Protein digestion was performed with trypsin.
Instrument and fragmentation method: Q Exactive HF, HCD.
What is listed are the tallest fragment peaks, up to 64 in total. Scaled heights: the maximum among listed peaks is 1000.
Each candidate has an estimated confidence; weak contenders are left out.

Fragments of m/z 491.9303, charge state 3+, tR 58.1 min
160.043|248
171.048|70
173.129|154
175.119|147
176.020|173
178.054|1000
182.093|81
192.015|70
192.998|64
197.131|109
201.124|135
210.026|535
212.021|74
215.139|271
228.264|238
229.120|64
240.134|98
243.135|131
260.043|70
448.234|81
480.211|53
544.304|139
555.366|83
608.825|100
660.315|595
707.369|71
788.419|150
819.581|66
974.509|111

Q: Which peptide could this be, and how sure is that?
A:
* GTVELSVKPDC[+57.0215]IR - high

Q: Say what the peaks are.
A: y1 = 175.119 | b3-18 = 240.134 | y3 = 448.234 | y9^2+ = 544.304 | y10^2+ = 608.825 | y5 = 660.315 | y6 = 788.419 | y8 = 974.509

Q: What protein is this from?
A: Apolipophorins (LOC112453878, A0A6J1PMU0, Temnothorax curvispinosus), residues 70 to 82; the same sequence is also encoded elsewhere (other genes: 1).

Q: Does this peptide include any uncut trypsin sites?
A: There are none.

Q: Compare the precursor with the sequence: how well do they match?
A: Theory gives m/z 491.9292; the error is then +2.3 ppm.

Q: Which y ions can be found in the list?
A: y1, y3, y5, y6, y8, y9 and y10.